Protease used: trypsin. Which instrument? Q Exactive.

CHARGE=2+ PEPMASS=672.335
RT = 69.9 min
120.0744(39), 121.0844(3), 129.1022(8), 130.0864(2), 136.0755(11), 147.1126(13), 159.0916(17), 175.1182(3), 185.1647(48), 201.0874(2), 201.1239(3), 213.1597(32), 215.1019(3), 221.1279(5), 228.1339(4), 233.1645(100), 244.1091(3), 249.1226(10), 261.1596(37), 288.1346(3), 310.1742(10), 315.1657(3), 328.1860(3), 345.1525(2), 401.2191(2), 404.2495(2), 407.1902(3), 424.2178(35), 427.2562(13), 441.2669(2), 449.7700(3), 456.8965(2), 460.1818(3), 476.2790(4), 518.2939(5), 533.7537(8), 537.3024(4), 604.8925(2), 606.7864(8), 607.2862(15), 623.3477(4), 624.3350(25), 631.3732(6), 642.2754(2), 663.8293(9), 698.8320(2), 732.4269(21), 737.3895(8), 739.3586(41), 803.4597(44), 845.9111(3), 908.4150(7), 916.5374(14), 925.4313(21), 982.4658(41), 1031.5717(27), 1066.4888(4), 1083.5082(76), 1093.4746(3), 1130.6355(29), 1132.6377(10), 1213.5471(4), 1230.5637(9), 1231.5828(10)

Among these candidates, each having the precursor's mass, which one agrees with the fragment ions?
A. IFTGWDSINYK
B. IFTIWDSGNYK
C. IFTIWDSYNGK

Choose A, IFTGWDSINYK. Count of matched b and y ions: 11 for A, 7 for B and 5 for C.

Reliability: 99%
Fragment matches: 129.1022: y1-18 | 130.0864: y1-17 | 136.0755: immonium Y | 147.1126: y1 | 159.0916: immonium W | 201.1239: int. SI | 221.1279: int. FT-28 | 228.1339: int. IN | 233.1645: a2 | 244.1091: int. GW | 249.1226: int. FT | 261.1596: b2 | 310.1742: y2 | 315.1657: int. SIN | 345.1525: int. TGW | 401.2191: b4-18 | 407.1902: y3-17 | 424.2178: y3 | 460.1818: int. TGWD | 537.3024: y4 | 606.7864: y10-18^2+ | 607.2862: y10-17^2+ | 624.3350: y5 | 663.8293: parent-17^2+ | 739.3586: y6 | 908.4150: y7-17 | 925.4313: y7 | 982.4658: y8 | 1066.4888: y9-17 | 1083.5082: y9 | 1213.5471: y10-17 | 1230.5637: y10
Apparently also in the isolation window: LVVDIATLNTGVK/2 at m/z 671.90, with 213.1597: b2 | 404.2495: y4 | 427.2562: b4 | 518.2939: y5 | 631.3732: y6 | 732.4269: y7 | 803.4597: y8 | 1031.5717: y10 | 1130.6355: y11